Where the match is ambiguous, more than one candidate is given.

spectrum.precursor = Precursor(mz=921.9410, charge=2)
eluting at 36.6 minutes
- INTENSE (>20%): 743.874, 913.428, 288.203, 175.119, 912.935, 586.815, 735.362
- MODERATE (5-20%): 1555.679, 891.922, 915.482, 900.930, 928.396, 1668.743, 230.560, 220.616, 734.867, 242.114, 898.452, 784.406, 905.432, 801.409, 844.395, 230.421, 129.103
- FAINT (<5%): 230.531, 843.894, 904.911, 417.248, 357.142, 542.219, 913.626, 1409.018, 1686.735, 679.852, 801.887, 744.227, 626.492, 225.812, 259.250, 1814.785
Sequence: (+42.01)-AQDQGEKENPMRELR [0.99]
Molecular formula: C74H123N25O28S; Calculated monoisotopic mass: 1841.8690 Da; Precursor error: -0.8 ppm; Explained intensity: 78%; Species: Homo sapiens; Neutral mass: 1841.867 Da; Order not shown by the fragments: A1-Q2, K7-E8, N9-R12
Ion assignments:
- y1 +R, 175.12
- y2 +L, 288.20
- y3 +E, 417.25
- y7, 915.48
- y9^2 +KE, 586.82
- y11^2 +GE, 679.85
- y12^2 +Q, 743.87
- b2 +(+42.01)-AQ, 242.11
- b3 +D, 357.14
- b5 +QG, 542.22
- b8 +EKE, 928.40
- b13, 1555.68
- b14 +L, 1668.74
- y6-17, 784.41
- y7-17, 898.45
- y12-18^2, 734.87
- y12-17^2, 735.36
- precursor-18^2, 912.94
- precursor-17^2, 913.43

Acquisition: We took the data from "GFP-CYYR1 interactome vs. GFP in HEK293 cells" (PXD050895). Sample: Homo sapiens. The sample: strain: HEK293; material: cell lysate; extract: GFP-Trap affinity pull-down. Protease used: trypsin. Setup: Q Exactive HF-X, HCD.